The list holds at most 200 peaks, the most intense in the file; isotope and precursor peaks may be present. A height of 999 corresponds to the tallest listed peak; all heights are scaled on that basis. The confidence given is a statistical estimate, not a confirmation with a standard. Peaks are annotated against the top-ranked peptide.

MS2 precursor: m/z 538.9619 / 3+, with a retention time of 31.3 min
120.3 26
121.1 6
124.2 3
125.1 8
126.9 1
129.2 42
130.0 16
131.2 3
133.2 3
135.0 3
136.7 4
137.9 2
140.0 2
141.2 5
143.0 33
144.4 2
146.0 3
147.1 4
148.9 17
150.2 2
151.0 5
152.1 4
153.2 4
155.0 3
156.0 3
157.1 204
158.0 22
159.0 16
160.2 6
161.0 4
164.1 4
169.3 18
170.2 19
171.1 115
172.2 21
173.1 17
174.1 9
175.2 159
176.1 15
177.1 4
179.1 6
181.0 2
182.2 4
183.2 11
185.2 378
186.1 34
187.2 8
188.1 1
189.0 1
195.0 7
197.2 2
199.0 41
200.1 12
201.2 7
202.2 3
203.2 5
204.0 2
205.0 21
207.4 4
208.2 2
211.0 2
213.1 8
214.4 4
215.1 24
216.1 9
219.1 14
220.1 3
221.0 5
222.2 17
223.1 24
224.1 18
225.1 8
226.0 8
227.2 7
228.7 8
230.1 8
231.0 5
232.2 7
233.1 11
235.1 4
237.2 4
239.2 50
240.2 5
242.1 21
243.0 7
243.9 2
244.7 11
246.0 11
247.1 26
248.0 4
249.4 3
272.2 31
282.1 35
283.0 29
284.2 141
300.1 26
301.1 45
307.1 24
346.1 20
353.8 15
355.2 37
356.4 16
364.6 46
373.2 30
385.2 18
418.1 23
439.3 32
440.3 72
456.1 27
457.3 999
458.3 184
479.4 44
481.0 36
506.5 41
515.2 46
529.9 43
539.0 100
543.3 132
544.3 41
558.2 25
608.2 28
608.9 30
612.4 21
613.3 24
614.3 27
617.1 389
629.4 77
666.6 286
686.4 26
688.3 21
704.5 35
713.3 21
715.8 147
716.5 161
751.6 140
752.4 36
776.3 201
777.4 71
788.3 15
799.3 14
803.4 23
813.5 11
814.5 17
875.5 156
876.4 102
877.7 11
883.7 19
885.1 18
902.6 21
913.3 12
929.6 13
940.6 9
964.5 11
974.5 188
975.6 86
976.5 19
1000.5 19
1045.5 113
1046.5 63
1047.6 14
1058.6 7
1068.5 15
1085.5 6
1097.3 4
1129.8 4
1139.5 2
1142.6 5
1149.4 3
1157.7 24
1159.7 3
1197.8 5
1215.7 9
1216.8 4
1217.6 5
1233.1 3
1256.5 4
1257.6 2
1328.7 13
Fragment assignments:
120.3 imm. F
157.1 a2 or y1-H2O
175.2 y1
185.2 b2
284.2 b3
439.3 y4-H2O
440.3 y4-NH3
457.3 y4
458.3 y4 isotope
479.4 y9(2+)
543.3 y11(2+)
617.1 y12(2+)
666.6 y13(2+)
715.8 y14(2+)
751.6 y15(2+)
What it could be: {"IAVVFGAGGDRDPGKR": "very strong, 99%"}
Formula: C70H115N23O21
Theoretical neutral mass: 1613.8638 Da
Precursor mass error: +0.1 ppm
Bonds covered: 8 of 15
Protein: UDP-N-acetylmuramoyl-L-alanyl-D-glutamate--2,6-diaminopimelate ligase (murE, A0R021)
Protein positions: 395-410
Precursor neutral mass: 1613.864 Da

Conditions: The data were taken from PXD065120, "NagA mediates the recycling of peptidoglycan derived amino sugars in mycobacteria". The sample comes from Mycolicibacterium smegmatis. Sample conditions: material: whole cells; medium: Middlebrook 7H9; time: mid-exponential phase (OD600 0.8); genotype: wild type. Proteolysis was carried out with trypsin. For these measurements the instrument was Orbitrap Fusion. Expect fragment mass errors of up to 0.5 m/z.